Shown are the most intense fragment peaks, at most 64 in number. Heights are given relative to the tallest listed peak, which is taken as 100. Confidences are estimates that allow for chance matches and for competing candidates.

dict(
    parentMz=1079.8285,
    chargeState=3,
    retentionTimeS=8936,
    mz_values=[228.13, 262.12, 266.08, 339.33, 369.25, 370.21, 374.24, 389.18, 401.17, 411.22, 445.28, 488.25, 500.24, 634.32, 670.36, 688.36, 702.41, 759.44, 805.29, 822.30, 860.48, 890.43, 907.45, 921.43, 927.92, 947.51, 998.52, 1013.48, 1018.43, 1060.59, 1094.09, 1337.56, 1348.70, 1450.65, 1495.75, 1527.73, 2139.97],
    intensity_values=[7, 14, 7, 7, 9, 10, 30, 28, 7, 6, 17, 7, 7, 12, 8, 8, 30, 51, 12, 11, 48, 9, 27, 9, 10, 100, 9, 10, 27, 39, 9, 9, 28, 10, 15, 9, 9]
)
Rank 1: FNVGEDC(+57.02)PVFDGLYEFC(+57.02)QLSTGGSIAGAVK (prob. 90%)
PTMs: carbamidomethylation on C7 and carbamidomethylation on C17
Molecular formula: C143H213N35O47S2
Calculated monoisotopic mass: 3236.4795 Da
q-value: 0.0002
Source protein: histone deacetylase (NEMVEDRAFT_v1g79092, A7RFA3)
Protein positions: 95-124
Precursor neutral mass: 3236.464 Da
Fragment annotation: 374.24 y4, 445.28 y5, 702.41 y8, 759.44 y9, 860.48 y10, 947.51 y11, 1060.59 y12, 1348.70 y14, 1495.75 y15, 262.12 b2, 822.30 b7, 1018.43 b9, 1337.56 b12, 1450.65 b13, 805.29 b7-17, 228.13 int(GAV), 401.17 int(VGED)

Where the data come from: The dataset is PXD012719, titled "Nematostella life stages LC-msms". Biological source: Nematostella vectensis. Proteins were digested with trypsin. Acquired on Q Exactive with HCD.